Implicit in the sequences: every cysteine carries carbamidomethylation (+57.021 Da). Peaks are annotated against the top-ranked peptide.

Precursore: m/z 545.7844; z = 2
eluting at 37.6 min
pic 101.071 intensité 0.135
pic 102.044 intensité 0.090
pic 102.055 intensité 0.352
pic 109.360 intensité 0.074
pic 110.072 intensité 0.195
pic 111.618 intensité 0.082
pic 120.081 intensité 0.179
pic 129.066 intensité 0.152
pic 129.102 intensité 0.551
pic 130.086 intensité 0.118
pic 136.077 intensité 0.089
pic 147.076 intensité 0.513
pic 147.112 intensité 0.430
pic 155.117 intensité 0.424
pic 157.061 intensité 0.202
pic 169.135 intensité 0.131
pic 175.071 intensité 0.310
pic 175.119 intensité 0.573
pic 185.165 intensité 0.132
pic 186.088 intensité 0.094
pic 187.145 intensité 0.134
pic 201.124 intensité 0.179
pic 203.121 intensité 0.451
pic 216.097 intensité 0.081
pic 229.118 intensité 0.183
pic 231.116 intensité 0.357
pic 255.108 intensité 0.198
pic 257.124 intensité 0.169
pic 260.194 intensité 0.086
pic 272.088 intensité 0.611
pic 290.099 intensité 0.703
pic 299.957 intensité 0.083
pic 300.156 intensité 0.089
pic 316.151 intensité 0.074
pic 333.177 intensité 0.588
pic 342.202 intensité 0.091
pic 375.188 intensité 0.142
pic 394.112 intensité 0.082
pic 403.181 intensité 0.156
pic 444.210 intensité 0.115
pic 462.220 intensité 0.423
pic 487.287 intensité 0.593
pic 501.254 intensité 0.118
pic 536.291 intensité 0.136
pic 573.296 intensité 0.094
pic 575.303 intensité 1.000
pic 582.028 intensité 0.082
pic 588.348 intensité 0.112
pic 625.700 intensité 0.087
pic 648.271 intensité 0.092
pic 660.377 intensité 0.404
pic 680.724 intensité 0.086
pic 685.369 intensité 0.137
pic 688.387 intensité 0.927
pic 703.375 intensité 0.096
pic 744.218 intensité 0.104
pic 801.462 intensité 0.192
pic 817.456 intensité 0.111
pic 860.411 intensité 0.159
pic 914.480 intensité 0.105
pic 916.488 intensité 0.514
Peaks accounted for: {"y1 +K": 147.112, "y3 +GE": 333.177, "y4 +E": 462.220, "y5 +I": 575.303, "y6 +I": 688.387, "y7 +L": 801.462, "y8 +D": 916.488, "b2 +SS": 175.071, "b3 +D": 290.099, "b4 +L": 403.181, "y1-H2O": 129.102, "y1-NH3": 130.086, "y3-NH3": 316.151, "y4-H2O": 444.210, "b2-H2O": 157.061, "b3-H2O": 272.088, "a2": 147.076, "a4": 375.188, "int(DL-CO)": 201.124, "int(DL)": 229.118, "int(IEG)": 300.156, "int(DLI)": 342.202, "imm. E": 102.055}
Best hit: SSDLIIEGEK
How sure: 0.99
Lower-ranked matches: -
Modified residues: none
Elemental formula: C46H79N11O19
Calculated monoisotopic mass: 1089.5554 Da
Backbone bonds with an ion: 7 of 9
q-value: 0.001
Measured neutral mass: 1089.554 Da
Order taken from the database: G8-E9

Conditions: In terms of species, the sample is from Bacillus amyloliquefaciens. Recorded for this sample: strain: Ba168 (CGMCC 6462); material: culture supernatant proteins; medium: inorganic nitrogen medium (glucose, ammonium sulfate); time: 72 h; extract: ammonium sulfate precipitate, tryptic digest. Proteins were cut into peptides with trypsin. MS/MS acquired on Q Exactive.